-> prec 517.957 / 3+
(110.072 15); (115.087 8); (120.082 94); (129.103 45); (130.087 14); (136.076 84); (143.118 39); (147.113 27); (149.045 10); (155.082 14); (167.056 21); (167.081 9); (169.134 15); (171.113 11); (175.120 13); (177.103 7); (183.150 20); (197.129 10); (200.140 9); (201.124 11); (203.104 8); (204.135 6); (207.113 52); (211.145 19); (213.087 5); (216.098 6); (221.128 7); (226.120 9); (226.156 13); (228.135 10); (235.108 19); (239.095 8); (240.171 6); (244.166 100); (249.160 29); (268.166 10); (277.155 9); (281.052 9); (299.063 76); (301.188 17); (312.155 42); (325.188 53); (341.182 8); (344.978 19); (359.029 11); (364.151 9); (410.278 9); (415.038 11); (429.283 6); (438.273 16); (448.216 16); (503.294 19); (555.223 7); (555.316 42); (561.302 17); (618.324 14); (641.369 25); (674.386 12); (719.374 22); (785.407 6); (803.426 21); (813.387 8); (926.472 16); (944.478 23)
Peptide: AVPLNLPQTDNTIR [fairly high, 90%]
PTMs: none; Chemical formula: C67H114N20O22; Calculated monoisotopic mass: 1550.8417 Da; Bonds covered: 7 of 13; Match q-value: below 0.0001; Protein match: Flagellar Assembly Protein A N-terminal region domain-containing protein (HMPREF9195_01537, A0AA87NLS8)
Peak identities:
| m/z | ion |
|---|---|
| 143.118 | a2 |
| 944.478 | y8 |
| 719.374 | y6 |
| 503.294 | y4 |
| 926.472 | y8-H2O |
| 618.324 | y5 |
| 175.120 | y1 |
| 171.113 | b2 |
| 268.166 | b3 |
| 240.171 | a3 |

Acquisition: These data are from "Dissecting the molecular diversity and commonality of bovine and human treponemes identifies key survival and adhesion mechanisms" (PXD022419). Sample conditions: material: cell pellet. Proteins were cut into peptides with trypsin. Instrument: Q Exactive.